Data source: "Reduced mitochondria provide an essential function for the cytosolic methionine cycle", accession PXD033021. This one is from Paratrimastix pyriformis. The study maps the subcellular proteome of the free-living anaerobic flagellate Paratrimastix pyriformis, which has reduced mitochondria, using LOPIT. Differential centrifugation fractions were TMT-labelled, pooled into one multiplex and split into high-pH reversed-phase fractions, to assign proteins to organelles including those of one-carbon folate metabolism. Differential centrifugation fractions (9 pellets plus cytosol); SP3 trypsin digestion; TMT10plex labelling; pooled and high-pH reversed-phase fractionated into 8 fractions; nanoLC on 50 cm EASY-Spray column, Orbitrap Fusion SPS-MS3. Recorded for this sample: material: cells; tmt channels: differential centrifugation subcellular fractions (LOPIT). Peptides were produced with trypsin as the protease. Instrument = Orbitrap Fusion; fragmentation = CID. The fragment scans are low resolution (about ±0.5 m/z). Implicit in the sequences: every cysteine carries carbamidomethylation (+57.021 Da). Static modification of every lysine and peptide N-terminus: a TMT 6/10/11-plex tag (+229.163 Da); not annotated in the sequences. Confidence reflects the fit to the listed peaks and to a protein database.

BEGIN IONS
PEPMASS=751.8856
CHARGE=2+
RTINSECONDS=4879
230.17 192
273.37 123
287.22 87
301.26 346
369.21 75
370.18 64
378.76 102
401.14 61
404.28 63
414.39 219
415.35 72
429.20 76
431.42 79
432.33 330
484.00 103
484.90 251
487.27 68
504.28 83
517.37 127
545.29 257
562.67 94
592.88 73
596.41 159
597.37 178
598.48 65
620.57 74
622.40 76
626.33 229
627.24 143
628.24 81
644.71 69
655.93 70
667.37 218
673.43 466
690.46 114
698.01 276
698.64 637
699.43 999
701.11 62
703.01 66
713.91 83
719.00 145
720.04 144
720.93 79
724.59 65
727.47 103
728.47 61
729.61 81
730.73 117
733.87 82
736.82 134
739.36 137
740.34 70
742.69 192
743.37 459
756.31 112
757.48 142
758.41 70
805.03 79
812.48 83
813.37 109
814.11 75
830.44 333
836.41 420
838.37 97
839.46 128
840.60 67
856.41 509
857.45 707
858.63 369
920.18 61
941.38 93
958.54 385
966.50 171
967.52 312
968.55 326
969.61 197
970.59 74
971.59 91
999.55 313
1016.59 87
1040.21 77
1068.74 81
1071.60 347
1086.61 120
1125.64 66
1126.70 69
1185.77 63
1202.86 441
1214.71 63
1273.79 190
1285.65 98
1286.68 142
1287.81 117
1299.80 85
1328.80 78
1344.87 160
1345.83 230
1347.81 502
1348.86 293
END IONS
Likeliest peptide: AMLQYYSQGGR
Conf.: 99%
Mods: only the fixed ones; Elemental formula: C63[13C]4H104N17[15N]O19S; Calculated monoisotopic mass: 1501.7550 Da; Error: +1.1 ppm; Source protein: Polypyrimidine tract-binding protein 3 (PAPYR_3350, A0ABQ8USK8); Position in protein: 71-81; Neutral mass: 1501.757 Da; Stretches of unproven order: none
Fragment annotation: {"504.28": "y5", "667.37": "y6 +Y", "830.44": "y7 +Y", "958.54": "y8 +Q", "1071.60": "y9 +L", "301.26": "b1 +A", "432.33": "b2 +M", "545.29": "b3 +L", "673.43": "b4 +Q", "836.41": "b5 +Y", "999.55": "b6 +Y", "1086.61": "b7 +S", "1214.71": "b8 +Q", "1328.80": "b10 +GG", "487.27": "y5-NH3", "813.37": "y7-NH3", "592.88": "y10-H2O 2+", "414.39": "b2-H2O", "404.28": "a2", "517.37": "a3", "971.59": "a6", "743.37": "p-H2O 2+", "415.35": "b2-H2O isotope"}